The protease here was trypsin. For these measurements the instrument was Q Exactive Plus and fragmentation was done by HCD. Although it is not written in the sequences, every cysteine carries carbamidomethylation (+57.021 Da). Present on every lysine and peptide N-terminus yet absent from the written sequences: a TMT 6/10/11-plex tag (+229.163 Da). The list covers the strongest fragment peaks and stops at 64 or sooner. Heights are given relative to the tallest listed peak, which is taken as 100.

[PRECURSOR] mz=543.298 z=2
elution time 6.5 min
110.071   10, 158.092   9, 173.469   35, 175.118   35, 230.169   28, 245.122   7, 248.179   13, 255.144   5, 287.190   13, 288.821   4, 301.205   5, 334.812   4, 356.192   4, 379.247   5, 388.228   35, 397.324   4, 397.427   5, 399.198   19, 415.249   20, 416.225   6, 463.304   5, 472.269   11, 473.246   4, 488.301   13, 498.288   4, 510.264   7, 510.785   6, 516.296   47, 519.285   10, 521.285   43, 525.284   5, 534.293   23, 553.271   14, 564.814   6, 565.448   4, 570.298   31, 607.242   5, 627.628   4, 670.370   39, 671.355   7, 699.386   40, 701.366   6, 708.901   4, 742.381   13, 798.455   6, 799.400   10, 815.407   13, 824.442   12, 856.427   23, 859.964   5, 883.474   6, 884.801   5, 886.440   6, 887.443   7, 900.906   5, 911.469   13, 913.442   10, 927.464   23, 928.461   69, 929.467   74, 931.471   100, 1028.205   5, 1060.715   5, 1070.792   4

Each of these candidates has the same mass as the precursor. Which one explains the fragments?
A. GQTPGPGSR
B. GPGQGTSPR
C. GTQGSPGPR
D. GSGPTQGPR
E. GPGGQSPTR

Option: A; peptide: GQTPGPGSR. Count of matched b and y ions: 12 for A, 4 for B, 6 for C, 4 for D and 5 for E.

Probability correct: 99%
Explained peaks:
ion	m/z
y(1)-NH3+	158.09
y(1)+	175.12
tag ion	230.17
y(2)-NH3+	245.12
b(1)+	287.19
y(4)-NH3+	399.20
b(2)+	415.25
y(4)+	416.23
y(5)+	473.25
a(3)+	488.30
b(3)-H2O+	498.29
b(3)+	516.30
precursor-H2O++	534.29
y(6)-NH3+	553.27
y(6)+	570.30
b(5)+	670.37
y(7)+	671.36
y(8)+	799.40
b(7)+	824.44
b(8)+	911.47